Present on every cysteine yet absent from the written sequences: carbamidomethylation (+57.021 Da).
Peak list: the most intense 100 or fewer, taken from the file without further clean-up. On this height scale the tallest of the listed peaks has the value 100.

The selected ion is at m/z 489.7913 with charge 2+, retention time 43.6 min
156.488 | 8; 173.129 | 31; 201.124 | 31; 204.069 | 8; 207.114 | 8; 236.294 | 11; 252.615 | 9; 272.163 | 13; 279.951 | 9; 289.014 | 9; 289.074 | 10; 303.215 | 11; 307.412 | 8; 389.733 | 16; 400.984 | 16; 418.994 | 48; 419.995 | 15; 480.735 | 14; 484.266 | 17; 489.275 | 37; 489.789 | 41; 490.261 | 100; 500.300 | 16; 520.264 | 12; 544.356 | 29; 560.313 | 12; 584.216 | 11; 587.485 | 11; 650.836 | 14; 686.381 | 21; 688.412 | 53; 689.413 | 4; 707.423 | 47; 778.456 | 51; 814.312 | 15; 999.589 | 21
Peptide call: SLAYGALRK
ID confidence: confident
PTMs: none | Elemental formula: C44H75N13O12 | Theoretical neutral mass: 977.5658 Da | Precursor error: +2.3 ppm | Intensity explained: 34% | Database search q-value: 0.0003 | Precursor neutral mass: 977.568 Da | Stretches of unproven order: S1-L2, G5-L7, R8-K9
Assignments:
m/z 173.129: a2
m/z 201.124: b2
m/z 272.163: b3
m/z 303.215: y2
m/z 389.733: y7++
m/z 489.789: precursor++
m/z 544.356: y5
m/z 707.423: y6
m/z 778.456: y7

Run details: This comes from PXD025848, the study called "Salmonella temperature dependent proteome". Origin (species): Salmonella enterica subsp. enterica serovar Typhimurium str. 14028S. Conditions of this sample: strain: 14028s (NCTC 12023); genotype: wild type; material: whole cell lysate; treatment: growth temperature 20 °C; medium: LB medium. Proteolysis was carried out with trypsin. What were the spectra measured on? Q Exactive.